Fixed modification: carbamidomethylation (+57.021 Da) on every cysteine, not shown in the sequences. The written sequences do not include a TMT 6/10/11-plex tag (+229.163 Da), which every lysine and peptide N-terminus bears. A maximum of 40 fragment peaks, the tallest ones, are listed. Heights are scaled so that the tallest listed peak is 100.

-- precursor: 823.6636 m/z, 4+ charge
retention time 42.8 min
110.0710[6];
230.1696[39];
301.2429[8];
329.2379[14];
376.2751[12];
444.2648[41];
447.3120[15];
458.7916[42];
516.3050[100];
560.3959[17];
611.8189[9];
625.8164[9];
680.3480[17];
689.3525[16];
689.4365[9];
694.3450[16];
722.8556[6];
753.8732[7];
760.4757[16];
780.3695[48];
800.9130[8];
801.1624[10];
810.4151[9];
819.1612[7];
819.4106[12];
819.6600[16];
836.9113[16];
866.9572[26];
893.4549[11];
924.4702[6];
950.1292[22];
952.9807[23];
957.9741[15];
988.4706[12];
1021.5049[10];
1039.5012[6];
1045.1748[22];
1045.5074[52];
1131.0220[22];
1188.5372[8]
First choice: VN(deam)KECCHGDLLECADDRAELAK [confident]
Theoretical neutral mass: 3290.6302 Da; Cleavages seen: 16 of 21; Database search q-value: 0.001; Protein match: Albumin (Alb, P07724); Residues: 265-286; Observed mass: 3290.625 Da; Residues the ladder does not order: K3-C6, C13-D15
Fragment annotation: imm H at 110.0710, whole tag at 230.1696, a1 at 301.2429, b1 at 329.2379, y1 at 376.2751, b2 at 444.2648, y2 at 447.3120, y6(2+) at 458.7916, y7(2+) at 516.3050, y3 at 560.3959, b6(2+) at 625.8164, y10-H2O(2+) at 680.3480, y10(2+) at 689.3525, y4 at 689.4365, b7(2+) at 694.3450, b8(2+) at 722.8556, y11(2+) at 753.8732, y5 at 760.4757, b9(2+) at 780.3695, y12(2+) at 810.4151, prec-H2O(4+) at 819.1612, prec-NH3(4+) at 819.4106, prec-NH3(4+) 13C at 819.6600, b10(2+) at 836.9113, y13(2+) at 866.9572, b11(2+) at 893.4549, y14(2+) at 924.4702, y20(3+) at 950.1292, y15(2+) at 952.9807, b12(2+) at 957.9741, y21(3+) at 988.4706, y16(2+) at 1021.5049, b15(2+) at 1131.0220, b16(2+) at 1188.5372

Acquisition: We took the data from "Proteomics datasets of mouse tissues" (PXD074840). In terms of species, the sample is from Mus musculus. Recorded for this sample: strain: C57BL/6N; sex: male and female mixed in TMT set. The proteins had been digested by trypsin. Acquired on Orbitrap Exploris 240 with HCD.